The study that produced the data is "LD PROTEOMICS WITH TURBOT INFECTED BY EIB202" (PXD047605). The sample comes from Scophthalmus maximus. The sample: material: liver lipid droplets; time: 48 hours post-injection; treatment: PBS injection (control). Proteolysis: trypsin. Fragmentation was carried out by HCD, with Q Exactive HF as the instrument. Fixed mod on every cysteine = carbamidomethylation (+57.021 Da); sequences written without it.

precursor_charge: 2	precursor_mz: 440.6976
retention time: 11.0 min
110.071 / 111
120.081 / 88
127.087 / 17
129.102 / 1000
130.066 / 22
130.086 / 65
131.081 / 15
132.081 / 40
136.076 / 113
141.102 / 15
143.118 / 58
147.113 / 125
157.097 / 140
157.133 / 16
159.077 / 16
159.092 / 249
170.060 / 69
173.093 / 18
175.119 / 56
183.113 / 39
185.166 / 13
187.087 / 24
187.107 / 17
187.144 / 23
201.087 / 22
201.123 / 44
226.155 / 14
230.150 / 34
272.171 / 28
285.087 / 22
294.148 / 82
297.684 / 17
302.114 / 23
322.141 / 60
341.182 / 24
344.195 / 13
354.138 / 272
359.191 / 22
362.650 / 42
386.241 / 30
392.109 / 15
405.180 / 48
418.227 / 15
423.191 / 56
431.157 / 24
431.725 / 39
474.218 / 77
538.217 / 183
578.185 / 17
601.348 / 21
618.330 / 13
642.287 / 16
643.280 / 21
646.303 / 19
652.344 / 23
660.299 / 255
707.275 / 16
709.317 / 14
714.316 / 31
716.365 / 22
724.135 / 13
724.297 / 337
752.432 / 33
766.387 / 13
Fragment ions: 147.113 is y1 +K | 294.148 is y2 +M[Oxidation] | 423.191 is y3 +E | 538.217 is y4 +D | 724.297 is y5 +W | 362.650 is y5^2 | 157.097 is b2 +GV | 130.086 is y1-NH3 | 230.150 is y2-CH4SO | 359.191 is y3-CH4SO | 405.180 is y3-H2O | 474.218 is y4-CH4SO | 660.299 is y5-CH4SO | 707.275 is y5-NH3 | 354.138 is y5-NH3^2 | 129.102 is a2 | 302.114 is int WD | 392.109 is int DEM[Oxidation] | 431.157 is int WDE | 159.092 is imm. W
Likeliest peptide: GVWDEM[Oxidation]K - 99%
Calculated mass: 879.3797 Da
Share of listed intensity explained: 69%
Bond coverage: 5 of 6
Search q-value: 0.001
Observed mass: 879.381 Da